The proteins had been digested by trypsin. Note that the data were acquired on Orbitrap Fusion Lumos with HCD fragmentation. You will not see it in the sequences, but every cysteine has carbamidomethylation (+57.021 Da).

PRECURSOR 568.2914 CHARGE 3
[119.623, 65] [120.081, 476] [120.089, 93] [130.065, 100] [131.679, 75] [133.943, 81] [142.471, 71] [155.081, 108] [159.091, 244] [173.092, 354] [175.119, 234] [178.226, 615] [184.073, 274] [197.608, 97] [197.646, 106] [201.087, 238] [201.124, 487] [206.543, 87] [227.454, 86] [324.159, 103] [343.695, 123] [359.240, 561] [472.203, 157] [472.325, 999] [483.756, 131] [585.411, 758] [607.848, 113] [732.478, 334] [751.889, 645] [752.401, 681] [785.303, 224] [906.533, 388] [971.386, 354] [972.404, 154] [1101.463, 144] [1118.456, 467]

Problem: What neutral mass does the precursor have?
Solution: It comes to 1701.852 Da, via (m/z − 1.00728) × 3.

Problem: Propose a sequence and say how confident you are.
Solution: AESSDHSAWFLIALR, 0.99

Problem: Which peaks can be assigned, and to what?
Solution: 120.081 (imm(F)), 159.091 (imm(W)), 173.092 (a2+), 175.119 (y1+), 201.087 (b2+), 359.240 (y3+), 472.325 (y4+), 585.411 (y5+), 732.478 (y6+), 751.889 (y13++), 785.303 (b8+), 971.386 (b9+), 1118.456 (b10+)

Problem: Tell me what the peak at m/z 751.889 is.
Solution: The ion y13++ accounts for m/z 751.889: the last 13 residues (SSDHSAWFLIALR), charge 2+.